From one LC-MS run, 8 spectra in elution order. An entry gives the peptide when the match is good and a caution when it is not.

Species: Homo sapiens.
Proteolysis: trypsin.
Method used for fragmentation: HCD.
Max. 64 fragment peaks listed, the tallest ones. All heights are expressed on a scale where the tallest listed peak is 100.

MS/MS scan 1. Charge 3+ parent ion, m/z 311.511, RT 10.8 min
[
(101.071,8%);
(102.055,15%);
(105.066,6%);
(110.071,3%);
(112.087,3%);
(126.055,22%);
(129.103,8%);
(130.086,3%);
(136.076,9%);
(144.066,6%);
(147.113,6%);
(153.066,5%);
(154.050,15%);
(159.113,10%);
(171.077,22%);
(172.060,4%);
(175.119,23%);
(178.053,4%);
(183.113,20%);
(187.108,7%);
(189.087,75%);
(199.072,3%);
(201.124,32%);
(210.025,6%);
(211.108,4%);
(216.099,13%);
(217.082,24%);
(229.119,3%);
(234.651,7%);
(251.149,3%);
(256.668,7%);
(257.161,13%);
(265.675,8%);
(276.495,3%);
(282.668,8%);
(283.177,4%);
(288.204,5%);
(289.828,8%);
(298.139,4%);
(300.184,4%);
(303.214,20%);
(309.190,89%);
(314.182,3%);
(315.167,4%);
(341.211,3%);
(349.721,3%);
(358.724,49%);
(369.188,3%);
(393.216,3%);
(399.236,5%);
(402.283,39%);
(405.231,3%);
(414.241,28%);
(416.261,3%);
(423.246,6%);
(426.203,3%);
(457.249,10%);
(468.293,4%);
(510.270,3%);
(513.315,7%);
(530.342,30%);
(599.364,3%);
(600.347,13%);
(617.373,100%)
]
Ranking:
  SEVSQVKR (prob. 99%)
Molecular formula: C38H69N13O14; Bonds covered: 7 of 7; Precursor neutral mass: 931.511 Da
Ions assigned: 101.071 [imm(Q)], 102.055 [imm(E)], 112.087 [imm(R-NH3)], 159.113 [int(VS-CO)], 175.119 [y1], 187.108 [int(VS)], 189.087 [a2], 199.072 [b2-H2O], 201.124 [int(EV-CO)], 211.108 [int(EV-H2O)], 216.099 [int(SQ)], 217.082 [b2], 229.119 [int(EV)], 257.161 [y4-NH3++], 265.675 [y4++], 298.139 [b3-H2O], 300.184 [y5-H2O++], 303.214 [y2], 309.190 [y5++], 315.167 [int(VSQ)], 349.721 [y6-H2O++], 358.724 [y6++], 402.283 [y3], 414.241 [y7-H2O++], 423.246 [y7++], 513.315 [y4-NH3], 530.342 [y4], 599.364 [y5-H2O], 600.347 [y5-NH3], 617.373 [y5]

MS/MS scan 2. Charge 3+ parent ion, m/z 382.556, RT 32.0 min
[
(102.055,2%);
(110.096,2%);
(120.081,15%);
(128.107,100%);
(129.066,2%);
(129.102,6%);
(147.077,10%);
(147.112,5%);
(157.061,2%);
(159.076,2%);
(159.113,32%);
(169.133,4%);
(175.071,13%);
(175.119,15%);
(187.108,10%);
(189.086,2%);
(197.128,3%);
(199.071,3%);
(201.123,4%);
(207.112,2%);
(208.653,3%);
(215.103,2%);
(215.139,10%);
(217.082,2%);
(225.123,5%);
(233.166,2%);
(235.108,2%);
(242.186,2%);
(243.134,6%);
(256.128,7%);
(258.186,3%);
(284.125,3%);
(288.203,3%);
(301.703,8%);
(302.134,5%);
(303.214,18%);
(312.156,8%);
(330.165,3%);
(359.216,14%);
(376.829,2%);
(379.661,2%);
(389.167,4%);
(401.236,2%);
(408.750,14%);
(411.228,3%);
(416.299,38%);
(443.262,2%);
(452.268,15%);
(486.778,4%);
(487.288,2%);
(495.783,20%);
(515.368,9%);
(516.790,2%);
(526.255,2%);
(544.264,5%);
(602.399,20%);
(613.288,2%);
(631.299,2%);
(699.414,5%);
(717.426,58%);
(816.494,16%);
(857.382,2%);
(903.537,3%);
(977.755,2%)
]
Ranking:
  (ac)-LSSVDSVLKR (prob. 99%)
Molecular formula: C49H88N14O17; Bonds covered: 9 of 9; Precursor neutral mass: 1144.646 Da
Ions assigned: 128.107 [a1], 147.077 [int(SS-CO)], 157.061 [int(SS-H2O)], 159.113 [int(SV-CO)], 175.071 [int(SS)], 175.119 [y1], 187.108 [int(SV)], 208.653 [y3++], 215.103 [int(VD)], 215.139 [a2], 225.123 [b2-H2O], 242.186 [int(LK)], 243.134 [b2], 258.186 [y4++], 284.125 [int(SVD-H2O)], 301.703 [y5++], 302.134 [int(SVD)], 303.214 [y2], 312.156 [b3-H2O], 330.165 [b3], 359.216 [y6++], 389.167 [int(SSVD)], 408.750 [y7++], 411.228 [b4-H2O], 416.299 [y3], 443.262 [y8-H2O++], 452.268 [y8++], 486.778 [y9-H2O++], 495.783 [y9++], 515.368 [y4], 526.255 [b5-H2O], 544.264 [b5], 602.399 [y5], 613.288 [b6-H2O], 631.299 [b6], 699.414 [y6-H2O], 717.426 [y6], 816.494 [y7]

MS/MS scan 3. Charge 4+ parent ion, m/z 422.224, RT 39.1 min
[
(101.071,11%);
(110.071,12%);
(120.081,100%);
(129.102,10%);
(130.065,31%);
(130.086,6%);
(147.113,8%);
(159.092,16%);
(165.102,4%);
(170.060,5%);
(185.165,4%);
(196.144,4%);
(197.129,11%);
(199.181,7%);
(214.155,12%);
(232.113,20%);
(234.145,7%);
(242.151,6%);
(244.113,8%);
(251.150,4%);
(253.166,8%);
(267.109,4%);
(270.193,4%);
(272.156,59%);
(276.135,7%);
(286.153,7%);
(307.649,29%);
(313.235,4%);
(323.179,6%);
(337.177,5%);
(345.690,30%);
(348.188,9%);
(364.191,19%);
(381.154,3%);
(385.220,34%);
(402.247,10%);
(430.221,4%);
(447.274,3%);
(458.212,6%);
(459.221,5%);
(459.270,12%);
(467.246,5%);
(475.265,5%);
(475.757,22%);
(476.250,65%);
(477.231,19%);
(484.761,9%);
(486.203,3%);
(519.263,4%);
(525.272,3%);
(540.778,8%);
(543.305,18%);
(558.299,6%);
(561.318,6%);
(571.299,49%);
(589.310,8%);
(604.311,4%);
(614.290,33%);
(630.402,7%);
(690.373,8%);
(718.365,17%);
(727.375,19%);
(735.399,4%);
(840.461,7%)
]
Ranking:
  LRDWFQLLHENSK (prob. 99%)
Molecular formula: C77H116N22O21; Bonds covered: 11 of 12; Precursor neutral mass: 1684.867 Da
Ions assigned: 101.071 [imm(Q)], 110.071 [imm(H)], 120.081 [imm(F)], 129.102 [y1-H2O], 130.086 [y1-NH3], 147.113 [y1], 159.092 [imm(W)], 214.155 [int(QL-CO)], 234.145 [y2], 242.151 [int(QL)], 251.150 [int(LH)], 253.166 [b2-NH3], 267.109 [int(HE)], 270.193 [b2], 276.135 [int(FQ)], 286.153 [b4++], 307.649 [y5++], 348.188 [y3], 364.191 [y6++], 381.154 [int(HEN)], 385.220 [b3], 458.212 [int(RDW)], 459.221 [y4-H2O], 475.757 [y8-H2O++], 476.250 [y8-NH3++], 477.231 [y4], 484.761 [y8++], 543.305 [a4], 558.299 [y9++], 571.299 [b4], 614.290 [y5], 690.373 [a5], 718.365 [b5], 727.375 [y6], 840.461 [y7]

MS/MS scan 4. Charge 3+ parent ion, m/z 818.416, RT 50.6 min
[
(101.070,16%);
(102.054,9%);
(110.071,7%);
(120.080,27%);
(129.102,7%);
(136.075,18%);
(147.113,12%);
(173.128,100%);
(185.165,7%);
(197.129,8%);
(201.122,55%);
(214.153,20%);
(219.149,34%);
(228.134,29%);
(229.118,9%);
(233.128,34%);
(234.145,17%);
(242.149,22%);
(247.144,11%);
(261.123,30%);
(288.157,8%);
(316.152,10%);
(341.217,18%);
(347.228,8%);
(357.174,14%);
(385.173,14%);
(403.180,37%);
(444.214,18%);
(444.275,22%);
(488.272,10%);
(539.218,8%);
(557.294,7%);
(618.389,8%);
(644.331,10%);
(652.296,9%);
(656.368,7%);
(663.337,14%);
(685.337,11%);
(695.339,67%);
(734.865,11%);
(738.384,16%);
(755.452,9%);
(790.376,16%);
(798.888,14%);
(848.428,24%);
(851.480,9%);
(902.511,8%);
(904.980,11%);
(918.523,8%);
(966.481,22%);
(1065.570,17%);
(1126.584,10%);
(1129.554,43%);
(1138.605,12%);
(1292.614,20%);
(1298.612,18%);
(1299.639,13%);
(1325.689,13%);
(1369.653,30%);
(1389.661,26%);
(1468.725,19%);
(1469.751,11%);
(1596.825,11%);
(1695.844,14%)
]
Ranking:
  SLSDIQIVQVAC(cam)GYYHSLALSK via the M+1 peak (prob. 75%)
  SLSDIQ(deam)IVQVAC(cam)GYYHSLALSK (prob. 15%)
Deamidation and a 13C precursor both add about 1 Da.
Precursor neutral mass: 2452.226 Da (M+1 peak)
Ions assigned (best match): 101.070 [imm(Q)], 110.071 [imm(H)], 129.102 [y1-H2O], 136.075 [imm(Y)], 147.113 [y1], 173.128 [a2], 201.122 [b2], 214.153 [int(IQ-CO)], 228.134 [int(VQ)], 229.118 [int(DI)], 234.145 [y2], 242.149 [int(IQ)], 288.157 [b3], 316.152 [int(LSD)], 341.217 [int(QIV)], 347.228 [y3], 357.174 [int(DIQ)], 385.173 [b4-H2O], 403.180 [b4], 618.389 [y6], 644.331 [b6], 685.337 [y12++], 734.865 [y13++], 755.452 [y7], 790.376 [y14-NH3++], 798.888 [y14++], 848.428 [y15++], 904.980 [y16++], 1126.584 [y20++], 1138.605 [y10], 1298.612 [y11], 1369.653 [y12], 1468.725 [y13], 1695.844 [y15]

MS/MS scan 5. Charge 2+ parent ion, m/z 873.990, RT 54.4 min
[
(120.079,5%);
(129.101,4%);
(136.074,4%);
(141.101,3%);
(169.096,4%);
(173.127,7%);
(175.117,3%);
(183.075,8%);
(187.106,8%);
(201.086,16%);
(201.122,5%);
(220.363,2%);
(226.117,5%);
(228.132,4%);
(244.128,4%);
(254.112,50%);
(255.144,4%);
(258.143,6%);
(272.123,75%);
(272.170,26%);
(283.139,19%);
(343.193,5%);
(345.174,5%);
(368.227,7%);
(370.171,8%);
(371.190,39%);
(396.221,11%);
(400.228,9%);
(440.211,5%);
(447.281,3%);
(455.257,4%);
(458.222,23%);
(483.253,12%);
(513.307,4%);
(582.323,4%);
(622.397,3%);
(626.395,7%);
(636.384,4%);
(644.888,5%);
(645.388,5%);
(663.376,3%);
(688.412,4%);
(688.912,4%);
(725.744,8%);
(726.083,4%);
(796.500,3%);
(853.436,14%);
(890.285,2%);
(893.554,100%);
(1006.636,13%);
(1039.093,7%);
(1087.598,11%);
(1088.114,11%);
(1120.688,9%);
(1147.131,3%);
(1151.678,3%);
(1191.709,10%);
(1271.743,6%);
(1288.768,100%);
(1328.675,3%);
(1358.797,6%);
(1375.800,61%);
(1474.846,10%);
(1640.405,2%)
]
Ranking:
  (carb)-ASAVSPANLPAVLLQPR (prob. 90%)
Molecular formula: C77H131N23O23; Bonds covered: 12 of 16; Precursor neutral mass: 1745.965 Da
Ions assigned: 141.101 [int(PA-CO)], 169.096 [int(PA)], 175.117 [y1], 187.106 [int(VS)], 226.117 [int(QP)], 228.132 [int(NL)], 255.144 [y2-NH3], 258.143 [int(SAV)], 272.170 [y2], 283.139 [int(PAN)], 345.174 [int(SAVS)], 370.171 [int(SPAN)], 396.221 [int(PANL)], 400.228 [y3], 447.281 [y8++], 513.307 [y4], 626.395 [y5], 644.888 [y12++], 645.388 [y12++ iso1], 796.500 [y7], 893.554 [y8], 1006.636 [y9], 1120.688 [y10], 1191.709 [y11], 1271.743 [y12-NH3], 1288.768 [y12], 1375.800 [y13]

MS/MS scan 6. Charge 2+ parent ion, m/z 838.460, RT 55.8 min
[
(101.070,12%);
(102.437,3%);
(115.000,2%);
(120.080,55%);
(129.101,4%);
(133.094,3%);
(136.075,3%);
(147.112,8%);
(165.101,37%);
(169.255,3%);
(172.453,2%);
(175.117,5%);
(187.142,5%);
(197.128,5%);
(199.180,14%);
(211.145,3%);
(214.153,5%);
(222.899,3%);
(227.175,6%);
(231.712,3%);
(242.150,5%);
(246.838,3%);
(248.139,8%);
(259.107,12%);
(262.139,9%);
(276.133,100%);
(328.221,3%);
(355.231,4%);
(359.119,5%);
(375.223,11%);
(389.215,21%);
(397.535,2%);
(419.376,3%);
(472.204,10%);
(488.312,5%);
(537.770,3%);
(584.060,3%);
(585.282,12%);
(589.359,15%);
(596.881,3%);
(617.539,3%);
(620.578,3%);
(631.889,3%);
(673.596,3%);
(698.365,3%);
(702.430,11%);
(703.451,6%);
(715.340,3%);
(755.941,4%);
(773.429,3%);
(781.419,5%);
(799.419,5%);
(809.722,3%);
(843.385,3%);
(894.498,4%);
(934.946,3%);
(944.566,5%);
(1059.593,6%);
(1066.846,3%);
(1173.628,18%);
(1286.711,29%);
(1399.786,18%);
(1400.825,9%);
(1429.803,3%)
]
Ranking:
  FQILNDEIITILDK via the M+1 peak (prob. 90%)
Molecular formula: C77H127N17O24; Bonds covered: 11 of 13; Precursor neutral mass: 1674.905 Da (M+1 peak)
Ions assigned: 101.070 [imm(Q)], 120.080 [imm(F)], 129.101 [y1-H2O], 147.112 [y1], 199.180 [int(IL-CO)], 214.153 [int(QI-CO)], 227.175 [int(IL)], 242.150 [int(QI)], 248.139 [a2], 259.107 [b2-NH3], 262.139 [y2], 276.133 [b2], 328.221 [int(IIT)], 355.231 [int(QIL)], 359.119 [int(NDE)], 375.223 [y3], 389.215 [b3], 472.204 [int(LNDE)], 488.312 [y4], 589.359 [y5], 702.430 [y6], 843.385 [b7-NH3], 944.566 [y8], 1059.593 [y9], 1173.628 [y10], 1286.711 [y11], 1399.786 [y12]

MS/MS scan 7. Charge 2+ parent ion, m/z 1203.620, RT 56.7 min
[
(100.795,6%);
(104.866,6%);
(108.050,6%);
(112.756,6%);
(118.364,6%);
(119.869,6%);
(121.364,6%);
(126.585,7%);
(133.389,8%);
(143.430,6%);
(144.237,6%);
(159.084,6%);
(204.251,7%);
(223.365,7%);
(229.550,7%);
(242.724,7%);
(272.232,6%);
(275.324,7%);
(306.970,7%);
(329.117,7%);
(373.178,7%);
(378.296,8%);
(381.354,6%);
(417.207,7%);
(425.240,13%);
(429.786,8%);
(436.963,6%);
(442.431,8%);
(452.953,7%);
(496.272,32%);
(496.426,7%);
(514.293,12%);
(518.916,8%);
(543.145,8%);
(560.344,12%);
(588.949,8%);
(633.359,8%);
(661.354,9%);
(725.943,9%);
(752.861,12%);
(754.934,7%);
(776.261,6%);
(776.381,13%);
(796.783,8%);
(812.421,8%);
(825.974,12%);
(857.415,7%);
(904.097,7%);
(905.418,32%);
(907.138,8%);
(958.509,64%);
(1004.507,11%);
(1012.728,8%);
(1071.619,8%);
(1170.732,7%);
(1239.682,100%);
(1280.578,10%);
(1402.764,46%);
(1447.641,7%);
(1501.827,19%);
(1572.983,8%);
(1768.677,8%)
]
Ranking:
  (ac)-LLSSAFDEVYPALPSDVQTAIK (prob. 90%)
Molecular formula: C110H172N24O36; Bonds covered: 9 of 21; Precursor neutral mass: 2405.225 Da
Ions assigned: 425.240 [b4-H2O], 496.272 [b5-H2O], 514.293 [b5], 560.344 [y5], 633.359 [a6], 661.354 [b6], 776.381 [b7], 905.418 [b8], 958.509 [y9], 1004.507 [b9], 1071.619 [y10], 1239.682 [y12], 1402.764 [y13], 1501.827 [y14]

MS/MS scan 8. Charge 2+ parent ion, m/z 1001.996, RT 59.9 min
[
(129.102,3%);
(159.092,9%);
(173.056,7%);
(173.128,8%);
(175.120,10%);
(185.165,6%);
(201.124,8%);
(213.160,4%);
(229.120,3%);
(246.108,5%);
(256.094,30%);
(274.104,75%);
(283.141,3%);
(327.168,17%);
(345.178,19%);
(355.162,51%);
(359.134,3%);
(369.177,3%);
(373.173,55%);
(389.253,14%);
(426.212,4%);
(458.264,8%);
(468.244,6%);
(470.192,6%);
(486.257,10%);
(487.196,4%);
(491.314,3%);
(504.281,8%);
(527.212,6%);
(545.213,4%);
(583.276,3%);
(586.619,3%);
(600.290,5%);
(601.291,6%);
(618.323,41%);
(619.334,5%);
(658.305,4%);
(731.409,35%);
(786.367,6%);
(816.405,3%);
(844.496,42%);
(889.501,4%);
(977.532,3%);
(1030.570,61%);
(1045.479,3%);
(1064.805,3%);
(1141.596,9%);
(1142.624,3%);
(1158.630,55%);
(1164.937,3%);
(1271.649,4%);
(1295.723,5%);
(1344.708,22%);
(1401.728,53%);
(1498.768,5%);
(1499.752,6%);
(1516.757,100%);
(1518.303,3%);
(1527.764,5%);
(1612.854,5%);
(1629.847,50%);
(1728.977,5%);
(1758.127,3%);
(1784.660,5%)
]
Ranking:
  GDTVIDGWQWLINDTLR via the M+1 peak (prob. 90%)
Molecular formula: C90H136N24O28; Bonds covered: 14 of 16; Precursor neutral mass: 2001.977 Da (M+1 peak)
Ions assigned: 159.092 [imm(W)], 173.056 [b2], 173.128 [int(TV-CO)], 175.120 [y1], 185.165 [int(VI-CO)], 201.124 [int(TV)], 213.160 [int(VI)], 229.120 [int(ID)], 246.108 [a3], 256.094 [b3-H2O], 274.104 [b3], 345.178 [a4], 355.162 [b4-H2O], 359.134 [int(DGW)], 373.173 [b4], 389.253 [y3], 458.264 [a5], 468.244 [b5-H2O], 486.257 [b5], 487.196 [int(DGWQ)], 504.281 [y4], 583.276 [b6-H2O], 601.291 [b6], 618.323 [y5], 658.305 [b7], 731.409 [y6], 844.496 [y7], 1030.570 [y8], 1141.596 [y9-NH3], 1158.630 [y9], 1344.708 [y10], 1401.728 [y11], 1516.757 [y12], 1629.847 [y13]